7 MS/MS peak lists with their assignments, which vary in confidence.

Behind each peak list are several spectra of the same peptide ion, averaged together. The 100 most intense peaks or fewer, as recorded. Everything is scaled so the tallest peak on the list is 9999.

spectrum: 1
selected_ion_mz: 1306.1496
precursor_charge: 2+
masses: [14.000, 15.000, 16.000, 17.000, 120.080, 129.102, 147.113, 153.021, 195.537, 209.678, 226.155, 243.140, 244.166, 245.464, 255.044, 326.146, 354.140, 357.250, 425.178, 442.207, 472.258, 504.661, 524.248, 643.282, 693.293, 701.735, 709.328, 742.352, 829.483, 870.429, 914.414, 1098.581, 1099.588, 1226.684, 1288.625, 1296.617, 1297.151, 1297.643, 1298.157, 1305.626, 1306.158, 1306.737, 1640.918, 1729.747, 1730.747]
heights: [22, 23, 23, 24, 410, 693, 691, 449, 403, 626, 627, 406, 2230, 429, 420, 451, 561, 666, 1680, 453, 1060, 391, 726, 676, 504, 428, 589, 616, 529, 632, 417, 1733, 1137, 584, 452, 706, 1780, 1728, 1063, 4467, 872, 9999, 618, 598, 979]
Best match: QN[Deamidated]GAAVNAEDVDSLKPGDEIMVLPK (0.65) or QNGAAVN[Deamidated]AEDVDSLKPGDEIMVLPK (0.25)
The doubt is over which residue is modified.
Interpreted peaks (first sequence): 129.102 (y1-18); 147.113 (y1); 226.155 (y2-18); 244.166 (y2); 354.140 (b4-18); 357.250 (y3); 425.178 (b5-18); 524.248 (b6-18); 643.282 (internal-PGDEIM); 709.328 (b8-18); 829.483 (y7); 1098.581 (y10); 1099.588 (y10 isotope); 1226.684 (y11); 1297.151 (precursor-18^2); 1297.643 (precursor-18^2 isotope); 1298.157 (precursor-18^2 2nd isotope); 1306.158 (precursor^2)

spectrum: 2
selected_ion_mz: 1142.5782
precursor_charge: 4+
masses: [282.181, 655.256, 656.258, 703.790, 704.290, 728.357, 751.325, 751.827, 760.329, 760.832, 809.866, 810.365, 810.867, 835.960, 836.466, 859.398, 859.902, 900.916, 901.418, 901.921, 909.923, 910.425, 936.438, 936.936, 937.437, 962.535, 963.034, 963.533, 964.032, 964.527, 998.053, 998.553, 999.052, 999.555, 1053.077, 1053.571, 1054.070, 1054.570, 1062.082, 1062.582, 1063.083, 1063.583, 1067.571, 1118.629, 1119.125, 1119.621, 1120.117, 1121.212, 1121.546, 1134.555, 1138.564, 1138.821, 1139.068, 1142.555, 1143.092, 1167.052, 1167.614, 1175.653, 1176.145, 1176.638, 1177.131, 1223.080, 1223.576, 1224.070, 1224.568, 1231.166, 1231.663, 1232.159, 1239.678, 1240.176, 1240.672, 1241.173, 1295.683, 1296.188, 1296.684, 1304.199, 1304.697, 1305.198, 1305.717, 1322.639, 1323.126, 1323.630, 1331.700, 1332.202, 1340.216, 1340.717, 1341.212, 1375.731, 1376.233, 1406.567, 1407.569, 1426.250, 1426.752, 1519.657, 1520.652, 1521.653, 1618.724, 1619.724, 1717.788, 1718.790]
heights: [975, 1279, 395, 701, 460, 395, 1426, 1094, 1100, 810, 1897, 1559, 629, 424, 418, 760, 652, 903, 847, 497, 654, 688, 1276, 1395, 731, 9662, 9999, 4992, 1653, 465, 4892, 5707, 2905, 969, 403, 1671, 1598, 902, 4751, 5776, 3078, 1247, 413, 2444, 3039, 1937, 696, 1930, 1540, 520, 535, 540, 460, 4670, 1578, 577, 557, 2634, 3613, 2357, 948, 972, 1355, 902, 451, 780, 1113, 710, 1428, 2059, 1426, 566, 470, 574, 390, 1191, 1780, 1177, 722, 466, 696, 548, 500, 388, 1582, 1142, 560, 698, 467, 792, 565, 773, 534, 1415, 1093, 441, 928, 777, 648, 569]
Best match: Q[Gln->pyro-Glu]EPTDTPVSHDDTIVVTAAEQNLQAPGVSTITADEIRKNPVAR (0.90)
PTMs: cyclisation to pyroglutamate on Q1 | Chemical formula: C194H316N56O71 | Share of listed intensity explained: 84% | Bond coverage: 14 of 42
Interpreted peaks: 655.256 (b6); 656.258 (b6 isotope); 703.790 (b13^2); 704.290 (b13^2 isotope); 751.325 (b14-18^2); 751.827 (b14-18^2 isotope); 760.329 (b14^2); 760.832 (b14^2 isotope); 809.866 (b15^2); 810.365 (b15^2 isotope); 810.867 (b15^2 2nd isotope); 835.960 (y15^2); 836.466 (y15^2 isotope); 859.398 (b16^2); 859.902 (b16^2 isotope); 900.916 (b17-18^2); 901.418 (b17-18^2 isotope); 901.921 (b17-18^2 2nd isotope); 909.923 (b17^2); 910.425 (b17^2 isotope); 936.438 (b18-18^2); 936.936 (b18-18^2 isotope); 937.437 (b18-18^2 2nd isotope); 962.535 (y18^2); 963.034 (y18^2 isotope); 963.533 (y18^2 2nd isotope); 964.032 (y18^2 3rd isotope); 998.053 (y19^2); 998.553 (y19^2 isotope); 999.052 (y19^2 2nd isotope); 999.555 (y19^2 3rd isotope); 1053.077 (y20-18^2); 1053.571 (y20-17^2); 1054.070 (y20-17^2 isotope); 1054.570 (y20-17^2 2nd isotope); 1062.082 (y20^2); 1062.582 (y20^2 isotope); 1063.083 (y20^2 2nd isotope); 1063.583 (y20^2 3rd isotope); 1118.629 (y21^2); 1119.125 (y21^2 isotope); 1119.621 (y21^2 2nd isotope); 1120.117 (y21^2 3rd isotope); 1175.653 (y22^2); 1176.145 (y22^2 isotope); 1176.638 (y22^2 2nd isotope); 1177.131 (y22^2 3rd isotope); 1223.080 (b23^2); 1223.576 (b23^2 isotope); 1224.070 (b23^2 2nd isotope); 1224.568 (b23^2 3rd isotope); 1231.166 (y23-17^2); 1231.663 (y23-17^2 isotope); 1232.159 (y23-17^2 2nd isotope); 1239.678 (y23^2); 1240.176 (y23^2 isotope); 1240.672 (y23^2 2nd isotope); 1241.173 (y23^2 3rd isotope); 1295.683 (y24-17^2); 1296.188 (y24-17^2 isotope); 1296.684 (y24-17^2 2nd isotope); 1304.199 (y24^2); 1304.697 (y24^2 isotope); 1305.198 (y24^2 2nd isotope); 1305.717 (y24^2 3rd isotope); 1406.567 (b13); 1407.569 (b13 isotope); 1519.657 (b14); 1520.652 (b14 isotope); 1521.653 (b14 2nd isotope); 1618.724 (b15); 1619.724 (b15 isotope); 1717.788 (b16); 1718.790 (b16 isotope)

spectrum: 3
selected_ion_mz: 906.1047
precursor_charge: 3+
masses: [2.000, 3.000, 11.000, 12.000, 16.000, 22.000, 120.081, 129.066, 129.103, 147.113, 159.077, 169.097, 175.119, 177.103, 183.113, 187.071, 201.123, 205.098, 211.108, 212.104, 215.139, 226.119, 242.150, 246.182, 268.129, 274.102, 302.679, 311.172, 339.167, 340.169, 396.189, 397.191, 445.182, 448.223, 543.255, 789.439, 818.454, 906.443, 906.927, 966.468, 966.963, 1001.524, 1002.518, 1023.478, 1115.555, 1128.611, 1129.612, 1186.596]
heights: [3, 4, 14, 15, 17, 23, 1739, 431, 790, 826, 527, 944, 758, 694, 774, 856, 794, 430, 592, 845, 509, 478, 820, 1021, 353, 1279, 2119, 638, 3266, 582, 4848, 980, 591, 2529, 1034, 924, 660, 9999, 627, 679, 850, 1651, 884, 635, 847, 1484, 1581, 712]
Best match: Q[Gln->pyro-Glu]VQGFEIN[Deamidated]GNTGSLTANPDC[Carbamidomethyl]VINRK (0.70) or Q[Gln->pyro-Glu]VQGFEINGN[Deamidated]TGSLTANPDC[Carbamidomethyl]VINRK (0.15)
The doubt is over which residue is modified.
Interpreted peaks (first sequence): 120.081 (Imm-F); 129.103 (y1-18); 147.113 (y1); 159.077 (internal-TG); 177.103 (internal-GF-28); 183.113 (a2); 201.123 (internal-SL); 205.098 (internal-GF); 211.108 (b2); 212.104 (internal-NP); 215.139 (internal-LT); 311.172 (a3); 339.167 (b3); 340.169 (b3 isotope); 396.189 (b4); 397.191 (b4 isotope); 543.255 (b5); 789.439 (y6); 966.468 (y18^2); 966.963 (y18^2 isotope); 1001.524 (y8); 1002.518 (y8 isotope); 1115.555 (y9); 1186.596 (y10)

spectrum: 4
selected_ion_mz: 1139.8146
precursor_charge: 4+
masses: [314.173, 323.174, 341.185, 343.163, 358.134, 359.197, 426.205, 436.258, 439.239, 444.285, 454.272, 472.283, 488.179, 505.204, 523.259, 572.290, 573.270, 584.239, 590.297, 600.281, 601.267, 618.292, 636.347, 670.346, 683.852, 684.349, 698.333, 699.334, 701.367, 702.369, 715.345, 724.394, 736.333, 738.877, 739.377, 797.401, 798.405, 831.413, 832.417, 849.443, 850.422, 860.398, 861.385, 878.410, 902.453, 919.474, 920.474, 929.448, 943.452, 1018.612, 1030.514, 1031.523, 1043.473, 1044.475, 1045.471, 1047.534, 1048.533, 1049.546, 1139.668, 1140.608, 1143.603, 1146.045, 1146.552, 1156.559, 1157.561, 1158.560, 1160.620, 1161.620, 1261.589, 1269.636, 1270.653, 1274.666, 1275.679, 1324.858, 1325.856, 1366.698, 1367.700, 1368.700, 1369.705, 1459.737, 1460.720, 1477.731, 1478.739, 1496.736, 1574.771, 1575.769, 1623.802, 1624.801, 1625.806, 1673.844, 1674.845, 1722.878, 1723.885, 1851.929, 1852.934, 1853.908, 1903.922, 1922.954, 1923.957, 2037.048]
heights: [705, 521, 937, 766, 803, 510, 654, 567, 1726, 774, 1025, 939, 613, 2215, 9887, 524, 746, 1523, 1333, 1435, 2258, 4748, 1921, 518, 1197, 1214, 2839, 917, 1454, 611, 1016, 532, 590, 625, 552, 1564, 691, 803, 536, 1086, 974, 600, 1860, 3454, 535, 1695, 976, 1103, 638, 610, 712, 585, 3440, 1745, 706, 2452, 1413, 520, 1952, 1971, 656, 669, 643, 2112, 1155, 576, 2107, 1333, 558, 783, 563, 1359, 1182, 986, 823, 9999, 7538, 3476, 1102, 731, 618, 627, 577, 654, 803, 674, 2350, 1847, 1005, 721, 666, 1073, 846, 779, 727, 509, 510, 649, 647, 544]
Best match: Q[Gln->pyro-Glu]ALKNYFAQLNGQDVN[Deamidated]DLYELVLAEVEQPLLDMVMQYTR (0.98)
PTMs: cyclisation to pyroglutamate on Q1 and deamidation on N16 | Chemical formula: C204H315N49O65S2 | Share of listed intensity explained: 59% | Bond coverage: 18 of 38
Interpreted peaks: 314.173 (internal-LAE); 343.163 (internal-QDV); 683.852 (y11^2); 684.349 (b6-17); 698.333 (y5); 699.334 (y5 isotope); 701.367 (b6); 702.369 (b6 isotope); 738.877 (y12-18^2); 739.377 (y12-18^2 isotope); 797.401 (y6); 798.405 (y6 isotope); 831.413 (b7-17); 832.417 (b7-17 isotope); 902.453 (b8-17); 919.474 (b8); 920.474 (b8 isotope); 943.452 (b17-18^2); 1030.514 (b9-17); 1031.523 (b9-17 isotope); 1043.473 (y8); 1044.475 (y8 isotope); 1045.471 (y8 2nd isotope); 1047.534 (b9); 1048.533 (b9 isotope); 1049.546 (b9 2nd isotope); 1143.603 (b10-17); 1146.045 (b20-18^2); 1146.552 (b20-18^2 isotope); 1156.559 (y9); 1157.561 (y9 isotope); 1158.560 (y9 2nd isotope); 1160.620 (b10); 1161.620 (b10 isotope); 1269.636 (y10); 1270.653 (y10 isotope); 1274.666 (b11); 1275.679 (b11 isotope); 1366.698 (y11); 1367.700 (y11 isotope); 1368.700 (y11 2nd isotope); 1369.705 (y11 3rd isotope); 1459.737 (b13); 1460.720 (b13 isotope); 1477.731 (y12-17); 1478.739 (y12-17 isotope); 1574.771 (b14); 1575.769 (b14 isotope); 1623.802 (y13); 1624.801 (y13 isotope); 1625.806 (y13 2nd isotope); 1673.844 (b15); 1674.845 (b15 isotope); 1722.878 (y14); 1723.885 (y14 isotope); 1851.929 (y15); 1852.934 (y15 isotope); 1853.908 (y15 2nd isotope); 1922.954 (y16); 1923.957 (y16 isotope)

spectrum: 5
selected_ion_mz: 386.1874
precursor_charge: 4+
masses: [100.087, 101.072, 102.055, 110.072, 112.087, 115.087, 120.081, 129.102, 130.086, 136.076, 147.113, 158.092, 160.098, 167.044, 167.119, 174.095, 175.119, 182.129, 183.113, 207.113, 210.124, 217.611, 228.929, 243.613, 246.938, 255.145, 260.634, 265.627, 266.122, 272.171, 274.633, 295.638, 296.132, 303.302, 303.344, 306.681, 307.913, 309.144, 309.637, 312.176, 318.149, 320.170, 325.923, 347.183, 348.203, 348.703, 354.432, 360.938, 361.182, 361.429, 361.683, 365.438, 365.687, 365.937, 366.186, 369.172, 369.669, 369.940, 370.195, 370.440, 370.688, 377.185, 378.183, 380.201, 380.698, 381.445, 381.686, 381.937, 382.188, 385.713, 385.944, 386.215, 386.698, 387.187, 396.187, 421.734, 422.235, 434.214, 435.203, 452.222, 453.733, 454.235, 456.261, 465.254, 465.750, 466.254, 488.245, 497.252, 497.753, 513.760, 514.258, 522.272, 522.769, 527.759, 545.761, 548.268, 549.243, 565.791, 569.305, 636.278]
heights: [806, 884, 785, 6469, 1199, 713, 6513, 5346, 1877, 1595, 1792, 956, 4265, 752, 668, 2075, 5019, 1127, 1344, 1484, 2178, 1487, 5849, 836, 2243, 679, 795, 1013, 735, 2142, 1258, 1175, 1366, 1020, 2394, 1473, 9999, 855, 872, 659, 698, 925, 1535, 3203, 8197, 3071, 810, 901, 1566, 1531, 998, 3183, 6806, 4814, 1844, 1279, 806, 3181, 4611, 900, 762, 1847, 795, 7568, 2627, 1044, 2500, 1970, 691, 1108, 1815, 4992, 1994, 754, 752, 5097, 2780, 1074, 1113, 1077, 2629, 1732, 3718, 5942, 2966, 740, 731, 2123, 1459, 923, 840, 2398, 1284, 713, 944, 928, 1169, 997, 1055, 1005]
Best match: Q[Gln->pyro-Glu]VHSNSFM[Oxidation]RPSPR (0.99)
PTMs: cyclisation to pyroglutamate on Q1 and oxidation on M8 | Chemical formula: C65H100N22O20S | Share of listed intensity explained: 45% | Bond coverage: 8 of 12
Interpreted peaks: 110.072 (Imm-H); 112.087 (Imm-R-17); 120.081 (Imm-F); 158.092 (y1-17); 175.119 (y1); 183.113 (a2); 255.145 (y2-17); 266.122 (b5-18^2); 272.171 (y2); 306.681 (y5^2); 309.637 (b6-18^2); 320.170 (a3); 348.203 (y6-64^2); 348.703 (y6-64^2 isotope); 370.195 (precursor-64^4); 370.440 (precursor-64^4 isotope); 370.688 (precursor-64^4 2nd isotope); 380.201 (y6^2); 380.698 (y6^2 isotope); 381.686 (precursor-18^4); 381.937 (precursor-17^4); 382.188 (precursor-17^4 isotope); 421.734 (y7-64^2); 422.235 (y7-64^2 isotope); 435.203 (b4); 453.733 (y7^2); 454.235 (y7^2 isotope); 456.261 (y4); 465.254 (y8-64^2); 465.750 (y8-64^2 isotope); 466.254 (y8-64^2 2nd isotope); 488.245 (y8-18^2); 497.252 (y8^2); 497.753 (y8^2 isotope); 545.761 (y9-17^2); 548.268 (internal-FM[Oxidation]RP); 549.243 (b5); 636.278 (b6)

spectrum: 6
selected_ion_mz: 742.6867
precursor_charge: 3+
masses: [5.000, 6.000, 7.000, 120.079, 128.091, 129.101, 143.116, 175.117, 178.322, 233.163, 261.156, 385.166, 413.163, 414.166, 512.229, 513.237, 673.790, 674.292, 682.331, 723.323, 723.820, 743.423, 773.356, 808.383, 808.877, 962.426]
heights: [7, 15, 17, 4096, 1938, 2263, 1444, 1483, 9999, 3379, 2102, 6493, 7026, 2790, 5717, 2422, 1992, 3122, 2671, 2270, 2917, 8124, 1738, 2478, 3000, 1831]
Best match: Q[Gln->pyro-Glu]SDVVVAVVGEAQGM[Oxidation]AHEASSR (0.90)
PTMs: cyclisation to pyroglutamate on Q1 and oxidation on M15 | Chemical formula: C91H148N28O35S | Share of listed intensity explained: 55% | Bond coverage: 7 of 21
Interpreted peaks: 175.117 (y1); 385.166 (a4); 413.163 (b4); 414.166 (b4 isotope); 512.229 (b5); 513.237 (b5 isotope); 673.790 (y13^2); 674.292 (y13^2 isotope); 682.331 (b7); 723.323 (y14^2); 723.820 (y14^2 isotope); 808.383 (y16^2); 808.877 (y16^2 isotope)

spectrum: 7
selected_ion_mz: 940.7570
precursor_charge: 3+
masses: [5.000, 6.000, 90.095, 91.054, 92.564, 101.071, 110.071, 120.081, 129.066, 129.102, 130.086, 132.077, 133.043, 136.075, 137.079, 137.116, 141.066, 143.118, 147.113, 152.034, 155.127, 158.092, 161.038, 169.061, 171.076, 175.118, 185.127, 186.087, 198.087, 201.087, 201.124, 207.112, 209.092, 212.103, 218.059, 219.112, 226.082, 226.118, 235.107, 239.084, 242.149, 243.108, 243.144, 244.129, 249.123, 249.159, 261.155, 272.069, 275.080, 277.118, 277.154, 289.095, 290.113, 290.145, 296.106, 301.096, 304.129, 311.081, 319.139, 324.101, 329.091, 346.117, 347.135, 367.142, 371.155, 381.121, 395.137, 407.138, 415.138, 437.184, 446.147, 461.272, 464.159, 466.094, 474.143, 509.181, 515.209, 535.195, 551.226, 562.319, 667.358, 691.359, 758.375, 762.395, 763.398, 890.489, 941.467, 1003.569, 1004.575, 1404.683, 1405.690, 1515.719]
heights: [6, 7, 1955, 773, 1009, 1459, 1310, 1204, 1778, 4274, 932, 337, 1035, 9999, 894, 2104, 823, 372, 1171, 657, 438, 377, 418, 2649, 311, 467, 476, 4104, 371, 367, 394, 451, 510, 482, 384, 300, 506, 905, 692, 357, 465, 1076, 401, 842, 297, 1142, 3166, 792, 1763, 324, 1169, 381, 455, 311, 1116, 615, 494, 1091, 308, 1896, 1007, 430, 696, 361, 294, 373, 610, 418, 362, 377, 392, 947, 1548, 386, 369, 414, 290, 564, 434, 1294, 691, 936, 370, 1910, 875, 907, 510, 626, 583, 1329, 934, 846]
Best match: QGC[Carbamidomethyl]YASAGGC[Carbamidomethyl]YLQGNDDLKAETSINK (0.90)
PTMs: carbamidomethylation on C3 and carbamidomethylation on C10 | Chemical formula: C116H182N34O44S2 | Share of listed intensity explained: 66% | Bond coverage: 12 of 25
Interpreted peaks: 101.071 (a1); 129.066 (internal-AG); 129.102 (y1-18); 130.086 (y1-17); 133.043 (Imm-C(cam)); 136.075 (Imm-Y); 137.079 (Imm-Y isotope); 147.113 (y1); 158.092 (a2); 169.061 (b2-17); 186.087 (b2); 201.087 (internal-AE); 201.124 (internal-SI); 207.112 (internal-YA-28); 218.059 (internal-GC[Carbamidomethyl]); 235.107 (internal-YA); 242.149 (internal-LQ); 243.144 (y2-18); 244.129 (y2-17); 249.159 (internal-YL-28); 261.155 (y2); 275.080 (internal-GGC[Carbamidomethyl]); 277.154 (internal-YL); 296.106 (internal-C[Carbamidomethyl]Y-28); 324.101 (internal-C[Carbamidomethyl]Y); 329.091 (b3-17); 346.117 (b3); 381.121 (internal-GC[Carbamidomethyl]Y); 395.137 (internal-C[Carbamidomethyl]YA); 437.184 (internal-C[Carbamidomethyl]YL); 461.272 (y4); 509.181 (b4); 562.319 (y5); 691.359 (y6); 762.395 (y7); 763.398 (y7 isotope); 890.489 (y8); 1003.569 (y9); 1004.575 (y9 isotope); 1404.683 (y13); 1405.690 (y13 isotope); 1515.719 (y14-17)

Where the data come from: The sample comes from Escherichia coli. How were the ions fragmented? By HCD.